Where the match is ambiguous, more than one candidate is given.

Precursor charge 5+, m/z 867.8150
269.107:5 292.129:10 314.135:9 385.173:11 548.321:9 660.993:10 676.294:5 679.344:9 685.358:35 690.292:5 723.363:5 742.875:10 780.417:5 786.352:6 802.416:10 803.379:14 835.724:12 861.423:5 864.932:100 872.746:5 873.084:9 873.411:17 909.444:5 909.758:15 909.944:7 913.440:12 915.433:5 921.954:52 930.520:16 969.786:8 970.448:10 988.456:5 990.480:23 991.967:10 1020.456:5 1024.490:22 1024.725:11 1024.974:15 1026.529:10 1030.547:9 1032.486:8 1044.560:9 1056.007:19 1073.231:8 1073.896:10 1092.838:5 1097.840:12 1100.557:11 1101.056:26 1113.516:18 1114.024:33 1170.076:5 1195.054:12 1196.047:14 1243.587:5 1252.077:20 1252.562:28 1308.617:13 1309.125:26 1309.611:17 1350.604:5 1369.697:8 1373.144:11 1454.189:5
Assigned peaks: 548.321 y4, 1369.697 y11, 685.358 y11++, 742.875 y12++ +D, 864.932 y14++ +PF, 921.954 y15++ +N, 990.480 y16++ +H, 1056.007 y17++ +M, 1113.516 y18++ +D, 1195.054 y19++ +Y, 1252.077 y20++ +N, 1308.617 y21++ +L, 872.746 y21+++, 915.433 y22+++ +Q, 1454.189 y23++ +Y, 969.786 y23+++, 1097.840 y27+++, 802.416 b7, 930.520 b8 +K, 1044.560 b9 +N, 679.344 b12++ +PTD, 913.440 y15-NH3++, 269.107 internal MH, 292.129 internal YQ, 314.135 internal PTD, 385.173 internal PTDA, 676.294 internal PTDAYQ, 873.084 y21+++ iso1, 873.411 y21+++ iso2, 1114.024 y18++ iso1, 1309.125 y21++ iso1
Putative peptide: KILSAC(+57.02)EKNPTDAYQLNYDMHNPFDIC(+57.02)AASYRPIYR (prob. 90%)
Modifications: carbamidomethylation on C6 and carbamidomethylation on C27 | Molecular formula: C191H288N52O58S3 | Theoretical neutral mass: 4334.0347 Da | Precursor error: +0.9 ppm | Explained intensity: 61% | Backbone bonds with an ion: 17 of 35 | From protein: Coatomer subunit alpha (COPA, P53621) | Neutral mass: 4334.039 Da | Order not fixed by the main ion series: K1-E7, P10-D12, P23-F24, I26-R32, P33-R36

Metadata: Derived from Homo sapiens. Recorded for this sample: material: cultured colon cancer cells; method: Q Exactive LC-MS/MS. Digestion of the proteins employed trypsin. Fragmentation type: HCD.